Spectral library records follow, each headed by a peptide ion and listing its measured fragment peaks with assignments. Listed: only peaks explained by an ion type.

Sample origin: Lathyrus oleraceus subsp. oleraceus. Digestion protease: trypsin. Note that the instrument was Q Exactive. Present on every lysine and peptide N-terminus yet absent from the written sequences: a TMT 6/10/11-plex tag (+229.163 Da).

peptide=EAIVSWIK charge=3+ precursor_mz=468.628
159.092 | 65 immonium W
230.170 | 29 cleaved tag
246.123 | 9 internal SW-CO
274.118 | 5 internal SW
331.217 | 8 a1
359.212 | 35 b1
359.245 | 3 y1-NH3
376.275 | 85 y1
402.255 | 19 a2
430.250 | 100 b2
489.359 | 56 y2
515.339 | 27 a3
543.334 | 94 b3
614.408 | 6 a4
642.402 | 29 b4
658.414 | 5 y3-NH3
675.438 | 6 y3
701.440 | 3 a5
711.423 | 23 b5-H2O
729.434 | 17 b5
762.472 | 5 y4
915.515 | 1 b6
Est. probability: 0.99